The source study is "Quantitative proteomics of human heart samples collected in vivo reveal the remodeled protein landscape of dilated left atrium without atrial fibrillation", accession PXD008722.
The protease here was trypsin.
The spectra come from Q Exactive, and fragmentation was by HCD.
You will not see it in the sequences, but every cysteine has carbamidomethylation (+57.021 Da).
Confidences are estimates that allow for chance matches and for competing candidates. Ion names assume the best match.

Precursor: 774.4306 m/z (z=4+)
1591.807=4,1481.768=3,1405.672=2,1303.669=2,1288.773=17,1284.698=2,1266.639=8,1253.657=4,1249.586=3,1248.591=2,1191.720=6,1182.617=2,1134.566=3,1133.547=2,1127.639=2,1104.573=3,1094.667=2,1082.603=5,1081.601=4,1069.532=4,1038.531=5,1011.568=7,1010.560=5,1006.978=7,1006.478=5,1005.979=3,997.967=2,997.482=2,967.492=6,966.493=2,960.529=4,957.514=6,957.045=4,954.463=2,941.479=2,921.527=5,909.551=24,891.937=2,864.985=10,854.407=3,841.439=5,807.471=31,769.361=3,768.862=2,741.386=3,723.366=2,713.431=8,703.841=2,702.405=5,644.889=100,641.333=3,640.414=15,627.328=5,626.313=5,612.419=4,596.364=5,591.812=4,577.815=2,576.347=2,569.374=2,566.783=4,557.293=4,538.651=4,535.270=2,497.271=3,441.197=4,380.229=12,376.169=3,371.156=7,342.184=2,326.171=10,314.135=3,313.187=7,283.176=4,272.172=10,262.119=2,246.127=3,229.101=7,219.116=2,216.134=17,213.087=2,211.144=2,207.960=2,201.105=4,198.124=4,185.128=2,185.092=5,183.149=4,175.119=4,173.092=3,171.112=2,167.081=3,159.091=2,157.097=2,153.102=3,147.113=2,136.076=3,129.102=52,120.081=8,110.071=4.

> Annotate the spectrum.
157.097 [b3²⁺] | 167.081 [internal PS-H2O] | 175.119 [y1] | 183.149 [internal PI-CO] | 185.092 [internal PS] | 185.128 [internal LA] | 198.124 [b2-H2O] | 201.105 [internal PM-CO] | 211.144 [internal PI] | 213.087 [internal DP] | 216.134 [b2] | 229.101 [internal PM] | 283.176 [internal PGK] | 313.187 [b3] | 314.135 [internal PSE] | 326.171 [internal LDP] | 342.184 [internal PML] | 380.229 [internal PPGK] | 441.197 [internal DPID] | 497.271 [internal PSKPS] | 535.270 [b10²⁺] | 538.651 [y15³⁺] | 576.347 [internal PPGKPV] | 591.812 [b11²⁺] | 596.364 [y11²⁺] | 626.313 [internal PSKPSE] | 627.328 [b12²⁺] | 641.333 [internal PMLALD] | 644.889 [y12²⁺] | 702.405 [y13²⁺] | 713.431 [y6] | 741.386 [b14²⁺] | 807.471 [y15²⁺] | 841.439 [b8] | 864.985 [y16²⁺] | 909.551 [y8] | 921.527 [y17²⁺] | 957.045 [y18²⁺] | 960.529 [y27³⁺] | 1069.532 [b10] | 1094.667 [y10] | 1127.639 [y21²⁺] | 1182.617 [b11] | 1191.720 [y11] | 1253.657 [b12] | 1288.773 [y12] | 1481.768 [b14]

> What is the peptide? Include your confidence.
SKPSKPSEPMLALDPIDPPGKPVPLNITR (99%)

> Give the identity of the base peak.
The identity of the m/z 644.889 peak is y12²⁺: the last 12 residues (PPGKPVPLNITR), charge 2+.